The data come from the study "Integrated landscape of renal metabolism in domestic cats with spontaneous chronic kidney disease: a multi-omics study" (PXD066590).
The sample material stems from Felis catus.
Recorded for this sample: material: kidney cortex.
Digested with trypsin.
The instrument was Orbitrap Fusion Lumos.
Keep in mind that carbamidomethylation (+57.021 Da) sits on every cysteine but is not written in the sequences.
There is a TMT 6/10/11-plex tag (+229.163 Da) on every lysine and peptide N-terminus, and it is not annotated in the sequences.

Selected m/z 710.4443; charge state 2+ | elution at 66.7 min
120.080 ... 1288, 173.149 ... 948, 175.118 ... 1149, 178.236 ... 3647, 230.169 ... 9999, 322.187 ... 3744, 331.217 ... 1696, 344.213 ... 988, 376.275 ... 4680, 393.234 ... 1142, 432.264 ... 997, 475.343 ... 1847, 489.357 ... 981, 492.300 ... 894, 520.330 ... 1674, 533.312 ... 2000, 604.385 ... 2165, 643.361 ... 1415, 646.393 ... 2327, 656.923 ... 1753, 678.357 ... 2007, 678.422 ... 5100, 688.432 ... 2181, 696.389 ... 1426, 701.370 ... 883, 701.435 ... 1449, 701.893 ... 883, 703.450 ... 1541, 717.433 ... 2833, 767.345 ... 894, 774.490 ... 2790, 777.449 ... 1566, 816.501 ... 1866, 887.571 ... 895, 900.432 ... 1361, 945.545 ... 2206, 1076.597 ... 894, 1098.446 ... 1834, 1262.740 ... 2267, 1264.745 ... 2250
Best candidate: TTTIAVEVK [0.99]
PTMs: only the fixed ones; Chemical formula: C58[13C]8H116N12[15N]2O19; Intensity explained: 48%; Bond coverage: 8 of 8; Taxon: Felis catus; Measured neutral mass: 1418.874 Da; Order taken from the database: none
Assignments: y(1) at 376.28; y(2) at 475.34; y(3) at 604.39; y(4) at 703.45; y(5) at 774.49; y(6) at 887.57; b(1) at 331.22; b(2) at 432.26; b(3) at 533.31; b(4) at 646.39; b(5) at 717.43; b(6) at 816.50; b(7) at 945.55; parent-H2O++ at 701.44; whole tag at 230.17